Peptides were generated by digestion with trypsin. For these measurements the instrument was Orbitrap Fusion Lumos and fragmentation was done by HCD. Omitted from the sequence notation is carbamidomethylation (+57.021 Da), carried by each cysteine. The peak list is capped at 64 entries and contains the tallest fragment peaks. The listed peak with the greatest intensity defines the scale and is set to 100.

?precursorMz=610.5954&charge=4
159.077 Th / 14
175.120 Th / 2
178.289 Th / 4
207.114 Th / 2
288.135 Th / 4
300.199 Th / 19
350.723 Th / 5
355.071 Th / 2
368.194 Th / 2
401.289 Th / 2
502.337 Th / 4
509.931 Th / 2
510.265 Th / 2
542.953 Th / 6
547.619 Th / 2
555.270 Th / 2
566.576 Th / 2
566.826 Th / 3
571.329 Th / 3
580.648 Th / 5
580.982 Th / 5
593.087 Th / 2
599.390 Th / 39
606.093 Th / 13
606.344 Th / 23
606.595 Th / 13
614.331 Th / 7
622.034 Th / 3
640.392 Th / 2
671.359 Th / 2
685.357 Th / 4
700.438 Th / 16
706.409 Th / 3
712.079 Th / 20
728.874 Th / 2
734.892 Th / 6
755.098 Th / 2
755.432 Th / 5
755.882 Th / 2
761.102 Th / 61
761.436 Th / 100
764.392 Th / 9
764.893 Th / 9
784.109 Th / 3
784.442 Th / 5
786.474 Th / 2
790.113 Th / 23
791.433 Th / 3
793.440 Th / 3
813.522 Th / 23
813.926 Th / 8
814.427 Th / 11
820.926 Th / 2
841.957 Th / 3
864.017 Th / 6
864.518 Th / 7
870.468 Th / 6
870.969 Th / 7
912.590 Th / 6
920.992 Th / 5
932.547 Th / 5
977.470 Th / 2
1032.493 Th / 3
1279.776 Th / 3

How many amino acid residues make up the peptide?
Number of residues: 23.

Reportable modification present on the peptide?
No reportable modification.

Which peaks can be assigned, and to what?
175.120 y1 +R, 401.289 y3 +IL, 502.337 y4 +T, 599.390 y5 +P, 300.199 y5++, 700.438 y6 +T, 350.723 y6++, 813.522 y7 +L, 912.590 y8 +V, 1279.776 y12, 640.392 y12++, 864.017 y16++, 932.547 y17++ +H, 622.034 y17+++, 712.079 y20+++ +GNV, 761.102 y21+++ +F, 790.113 y22+++ +S, 159.077 b2 +AS, 1032.493 b10, 764.392 b15++, 509.931 b15+++, 813.926 b16++ +V, 542.953 b16+++, 870.468 b17++ +L, 580.648 b17+++, 920.992 b18++ +T, 614.331 b18+++, 288.135 b3-H2O, 755.882 b15-NH3++, 606.093 precursor-H2O++++, 606.344 precursor-NH3++++, 368.194 int. PGNV, 510.265 b15+++ isotope, 580.982 b17+++ isotope, 606.595 precursor-NH3++++ isotope, 761.436 y21+++ isotope, 764.893 b15++ isotope, 814.427 b16++ isotope, 864.518 y16++ isotope, 870.969 b17++ isotope

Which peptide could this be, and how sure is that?
ASFGNVHGVYKPGNVVLTPTILR (prob. 99%)

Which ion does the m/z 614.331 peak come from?
The peak at m/z 614.331 is assigned to b18+++, which represents the first 18 residues (ASFGNVHGVYKPGNVVLT), charge 3+.

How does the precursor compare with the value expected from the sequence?
The error is +3.7 ppm, given a calculated m/z of 610.5931.